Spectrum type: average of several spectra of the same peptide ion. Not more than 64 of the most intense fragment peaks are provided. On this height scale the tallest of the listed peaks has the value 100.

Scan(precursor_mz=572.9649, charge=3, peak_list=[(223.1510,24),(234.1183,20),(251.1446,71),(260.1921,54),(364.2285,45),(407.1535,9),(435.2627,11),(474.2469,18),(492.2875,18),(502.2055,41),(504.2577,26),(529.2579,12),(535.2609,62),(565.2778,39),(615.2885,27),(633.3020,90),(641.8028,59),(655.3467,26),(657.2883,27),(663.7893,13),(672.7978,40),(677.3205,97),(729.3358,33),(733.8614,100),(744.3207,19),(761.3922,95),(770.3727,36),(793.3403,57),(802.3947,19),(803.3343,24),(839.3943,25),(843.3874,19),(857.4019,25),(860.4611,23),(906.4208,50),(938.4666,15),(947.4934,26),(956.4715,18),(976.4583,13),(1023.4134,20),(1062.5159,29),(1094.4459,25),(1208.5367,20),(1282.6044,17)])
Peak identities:
223.1510,a2+
251.1446,b2+
260.1921,y2+
364.2285,b3+
407.1535,AGYD internal
435.2627,b4+
474.2469,y8++
492.2875,b5+
502.2055,KEED internal
504.2577,y4+
535.2609,y14+++
615.2885,y5-H2O+
633.3020,y5+
641.8028,y11++
655.3467,b6+
677.3205,y12++
729.3358,b13++
733.8614,y13++
761.3922,y6+
770.3727,b7+
802.3947,y14++
839.3943,b8-H2O+
857.4019,b8+
860.4611,y7+
938.4666,b9-H2O+
947.4934,y8+
956.4715,b9+
1062.5159,y9+
1208.5367,y10-NH3+
1282.6044,y11+
Hits:
1. LHLAGYDSVKEEDLK, probability 99%
Molecular formula: C76H121N19O26
Protein match: Transketolase, chloroplastic (Q7SIC9)
Position in protein: 87-101
Organism: Zea mays
Order taken from the database: E12-D13, L14-K15

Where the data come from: The material is from Zea mays. Ions fragmented via CID.